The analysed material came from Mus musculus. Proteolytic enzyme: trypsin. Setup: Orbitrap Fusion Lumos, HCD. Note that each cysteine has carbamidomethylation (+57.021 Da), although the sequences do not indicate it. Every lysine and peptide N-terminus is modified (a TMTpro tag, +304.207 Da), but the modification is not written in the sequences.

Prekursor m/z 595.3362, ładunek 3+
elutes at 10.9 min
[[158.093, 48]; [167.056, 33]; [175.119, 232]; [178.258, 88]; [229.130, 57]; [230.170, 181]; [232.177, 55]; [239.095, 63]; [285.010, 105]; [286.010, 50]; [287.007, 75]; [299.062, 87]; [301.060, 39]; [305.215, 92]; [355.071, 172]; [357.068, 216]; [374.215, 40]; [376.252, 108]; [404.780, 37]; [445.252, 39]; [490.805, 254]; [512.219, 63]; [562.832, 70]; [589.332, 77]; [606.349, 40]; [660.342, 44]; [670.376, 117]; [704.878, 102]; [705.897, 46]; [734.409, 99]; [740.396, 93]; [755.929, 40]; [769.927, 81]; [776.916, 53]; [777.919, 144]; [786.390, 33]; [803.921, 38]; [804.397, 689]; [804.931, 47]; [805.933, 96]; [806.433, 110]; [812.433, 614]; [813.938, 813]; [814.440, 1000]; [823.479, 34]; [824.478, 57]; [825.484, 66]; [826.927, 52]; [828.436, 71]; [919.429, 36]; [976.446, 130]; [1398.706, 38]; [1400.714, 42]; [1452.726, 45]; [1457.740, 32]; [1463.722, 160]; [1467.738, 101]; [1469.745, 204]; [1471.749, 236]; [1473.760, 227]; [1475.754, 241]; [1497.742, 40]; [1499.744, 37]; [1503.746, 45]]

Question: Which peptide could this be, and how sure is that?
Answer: AKGN[+0.9840]GSSQAGAAR
Confidence in the match: 0.99

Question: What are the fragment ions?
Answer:
ion	m/z
y1-NH3	158.093
y1	175.119
y2-NH3	229.130
tag ion	305.215
y4	374.215
b1	376.252
b2++	404.780
y5	445.252
b4++	490.805
b6++	562.832
precursor-H2O+++	589.332
b7++	606.349
y7	660.342
b8++	670.376
y12++	704.878
b9++	705.897
b10++	734.409
b11++	769.927
y9-H2O	786.390
y9	804.397
y10	919.429
y11	976.446